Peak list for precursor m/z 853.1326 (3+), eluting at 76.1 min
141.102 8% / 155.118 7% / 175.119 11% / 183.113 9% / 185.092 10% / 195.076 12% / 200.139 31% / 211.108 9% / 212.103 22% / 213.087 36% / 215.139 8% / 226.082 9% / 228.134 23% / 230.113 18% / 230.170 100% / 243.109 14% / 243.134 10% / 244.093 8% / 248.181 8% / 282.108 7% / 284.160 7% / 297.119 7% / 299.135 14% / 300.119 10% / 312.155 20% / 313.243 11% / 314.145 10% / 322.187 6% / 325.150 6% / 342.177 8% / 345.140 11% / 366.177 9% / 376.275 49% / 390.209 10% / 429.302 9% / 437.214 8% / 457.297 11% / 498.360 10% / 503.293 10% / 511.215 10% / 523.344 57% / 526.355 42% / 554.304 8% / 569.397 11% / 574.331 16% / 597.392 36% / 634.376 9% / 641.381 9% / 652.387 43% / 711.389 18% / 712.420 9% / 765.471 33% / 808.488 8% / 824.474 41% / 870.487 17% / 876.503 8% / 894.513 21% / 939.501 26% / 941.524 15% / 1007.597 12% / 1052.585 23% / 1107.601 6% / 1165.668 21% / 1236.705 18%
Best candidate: TQDPAK[+229.1629]APNSPDVLEIEFK[+229.1629]
Probability correct: 0.99
Cleavages seen: 10 of 18 | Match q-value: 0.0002 | Protein match: Argininosuccinate synthase (Ass1, P16460)
Identified fragments: 376.28: y1, 523.34: y2, 652.39: y3, 765.47: y4, 894.51: y5, 1007.60: y6, 230.11: b2, 345.14: b3, 870.49: b6, 941.52: b7, 634.38: y3-H2O, 876.50: y5-H2O, 212.10: b2-H2O, 213.09: b2-NH3, 282.11: SPD-H2O internal, 299.14: PNS internal, 300.12: SPD internal, 312.16: PDV internal, 511.22: PNSPD internal, 526.36: PAK[+229.1629] internal, 597.39: PAK[+229.1629]A internal, 641.38: DPAK[+229.1629] internal, 808.49: PAK[+229.1629]APN internal, 230.17: whole tag

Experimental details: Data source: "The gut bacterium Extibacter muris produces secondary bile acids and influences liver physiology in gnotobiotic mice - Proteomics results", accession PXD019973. Taxonomy: Mus musculus. Liver lysed in urea/CHAPS buffer, desalted, TMT-10-plex labelled; nano-UPLC (C18, 150 min gradient) on Q Exactive HF; search against mouse UniProt in ProteomeDiscoverer 2.2. Recorded for this sample: material: liver. Proteins were digested with trypsin. Spectrometer: Q Exactive HF.